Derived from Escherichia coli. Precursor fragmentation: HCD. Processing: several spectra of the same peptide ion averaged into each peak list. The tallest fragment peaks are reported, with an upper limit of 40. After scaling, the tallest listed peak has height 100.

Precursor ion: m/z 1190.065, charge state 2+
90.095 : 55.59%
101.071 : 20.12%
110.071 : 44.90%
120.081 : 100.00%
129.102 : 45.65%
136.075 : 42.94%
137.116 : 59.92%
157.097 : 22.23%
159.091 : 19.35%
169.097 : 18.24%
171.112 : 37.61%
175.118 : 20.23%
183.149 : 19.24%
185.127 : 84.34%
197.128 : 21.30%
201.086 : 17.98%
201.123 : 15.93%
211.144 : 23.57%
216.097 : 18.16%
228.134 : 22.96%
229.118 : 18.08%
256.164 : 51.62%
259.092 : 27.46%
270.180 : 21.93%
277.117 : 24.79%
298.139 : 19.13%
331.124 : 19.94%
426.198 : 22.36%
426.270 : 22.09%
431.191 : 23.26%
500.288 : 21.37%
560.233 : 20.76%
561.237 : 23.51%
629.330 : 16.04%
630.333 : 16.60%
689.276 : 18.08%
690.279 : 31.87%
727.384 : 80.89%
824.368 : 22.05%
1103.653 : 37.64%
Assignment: VAVVGAM(+15.99)SGPIAQWGDMEFNGAR - 0.55; else anything else - 0.45
Annotated peaks:
101.071,immonium Q
120.081,immonium F
159.091,immonium W
171.112,b2
175.118,y1
270.180,b3
426.270,b5
824.368,y7